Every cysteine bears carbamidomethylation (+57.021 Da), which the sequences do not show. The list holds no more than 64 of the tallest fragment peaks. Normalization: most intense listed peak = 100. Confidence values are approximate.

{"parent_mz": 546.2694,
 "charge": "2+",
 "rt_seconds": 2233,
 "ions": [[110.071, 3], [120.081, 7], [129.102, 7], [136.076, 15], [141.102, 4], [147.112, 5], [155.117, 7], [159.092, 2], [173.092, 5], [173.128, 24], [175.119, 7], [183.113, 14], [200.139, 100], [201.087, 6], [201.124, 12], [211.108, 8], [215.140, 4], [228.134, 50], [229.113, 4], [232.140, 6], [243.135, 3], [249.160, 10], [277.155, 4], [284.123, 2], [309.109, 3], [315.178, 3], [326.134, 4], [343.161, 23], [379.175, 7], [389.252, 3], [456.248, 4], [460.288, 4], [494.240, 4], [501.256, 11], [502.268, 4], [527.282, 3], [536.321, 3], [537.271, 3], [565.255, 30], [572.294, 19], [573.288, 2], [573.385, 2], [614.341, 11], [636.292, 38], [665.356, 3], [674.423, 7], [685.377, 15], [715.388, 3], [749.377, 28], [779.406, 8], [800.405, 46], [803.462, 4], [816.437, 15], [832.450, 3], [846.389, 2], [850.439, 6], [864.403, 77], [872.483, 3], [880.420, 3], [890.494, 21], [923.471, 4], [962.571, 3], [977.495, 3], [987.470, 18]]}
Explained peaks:
- 175.12: y1 +R
- 232.14: y2 +G
- 379.18: y3 +M[Oxidation]
- 565.26: y4 +W
- 636.29: y5 +A
- 749.38: y6 +L
- 864.40: y7 +D
- 977.50: y8 +L
- 228.13: b2 +NL
- 343.16: b3 +D
- 456.25: b4 +L
- 527.28: b5 +A
- 315.18: y3-CH4SO
- 501.26: y4-CH4SO
- 572.29: y5-CH4SO
- 685.38: y6-CH4SO
- 800.41: y7-CH4SO
- 846.39: y7-H2O
- 211.11: b2-NH3
- 326.13: b3-NH3
- 200.14: a2
- 159.09: immonium W
Assignment: NLDLAWM[Oxidation]GR
Probability: 99%
PTMs: oxidation on M7
Elemental formula: C47H74N14O14S
Mass error: +1.2 ppm
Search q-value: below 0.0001
Neutral mass: 1090.524 Da
Likely also present: SLSETLATLR/2 at m/z 545.81, with b2 201.12, y3 389.25, y4 460.29, y6 674.42, y7 803.46, y8 890.49

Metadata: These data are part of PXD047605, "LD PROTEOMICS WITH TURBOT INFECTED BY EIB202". The sample originates from Scophthalmus maximus. Sample conditions: material: liver lipid droplets; time: 48 hours post-injection; treatment: PBS injection (control). Proteins were cut into peptides with trypsin. Mass spectrometer Q Exactive HF, fragmentation HCD.